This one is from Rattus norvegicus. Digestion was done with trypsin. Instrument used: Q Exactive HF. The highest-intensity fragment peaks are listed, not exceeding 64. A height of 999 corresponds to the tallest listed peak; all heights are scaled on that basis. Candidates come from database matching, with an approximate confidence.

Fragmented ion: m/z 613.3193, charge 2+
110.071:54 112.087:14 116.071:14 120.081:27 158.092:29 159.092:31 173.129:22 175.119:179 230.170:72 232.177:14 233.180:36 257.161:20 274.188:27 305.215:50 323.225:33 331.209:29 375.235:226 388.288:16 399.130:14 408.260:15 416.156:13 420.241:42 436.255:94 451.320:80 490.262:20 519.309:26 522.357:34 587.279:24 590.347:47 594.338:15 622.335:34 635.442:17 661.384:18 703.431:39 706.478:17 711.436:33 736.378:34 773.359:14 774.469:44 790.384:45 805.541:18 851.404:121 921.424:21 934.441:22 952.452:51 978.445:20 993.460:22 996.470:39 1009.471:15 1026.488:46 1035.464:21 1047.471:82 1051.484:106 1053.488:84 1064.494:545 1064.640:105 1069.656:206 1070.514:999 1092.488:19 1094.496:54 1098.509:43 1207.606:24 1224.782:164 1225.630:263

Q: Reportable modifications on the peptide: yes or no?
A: Yes. On the peptide: a TMTpro tag on the N-terminus.

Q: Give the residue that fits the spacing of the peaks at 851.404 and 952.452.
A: For a gap of 101.048, the match is threonine (T), with residue mass 101.048.

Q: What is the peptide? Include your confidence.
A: [TMTpro]-MWNDTVR
Assignment confidence: secure, 99%

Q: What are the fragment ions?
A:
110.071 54 unassigned
112.087 14 R-NH3 immonium
116.071 14 unassigned
120.081 27 unassigned
158.092 29 y1-NH3
159.092 31 W immonium
173.129 22 unassigned
175.119 179 y1
230.170 72 unassigned
232.177 14 unassigned
233.180 36 unassigned
257.161 20 y2-NH3
274.188 27 y2
305.215 50 tag ion
323.225 33 unassigned
331.209 29 unassigned
375.235 226 y3
388.288 16 unassigned
399.130 14 unassigned
408.260 15 a1
416.156 13 internal WND
420.241 42 unassigned
436.255 94 b1
451.320 80 unassigned
490.262 20 y4
519.309 26 unassigned
522.357 34 unassigned
587.279 24 y5-NH3
590.347 47 unassigned
594.338 15 a2
622.335 34 b2
635.442 17 unassigned
661.384 18 unassigned
703.431 39 unassigned
706.478 17 unassigned
711.436 33 unassigned
736.378 34 b3
773.359 14 y6-NH3
774.469 44 unassigned
790.384 45 y6
805.541 18 unassigned
851.404 121 b4
921.424 21 unassigned
934.441 22 b5-H2O
952.452 51 b5
978.445 20 unassigned
993.460 22 unassigned
996.470 39 unassigned
1009.471 15 unassigned
1026.488 46 unassigned
1035.464 21 unassigned
1047.471 82 unassigned
1051.484 106 unassigned
1053.488 84 unassigned
1064.494 545 unassigned
1064.640 105 unassigned
1069.656 206 unassigned
1070.514 999 unassigned
1092.488 19 unassigned
1094.496 54 unassigned
1098.509 43 unassigned
1207.606 24 unassigned
1224.782 164 unassigned
1225.630 263 precursor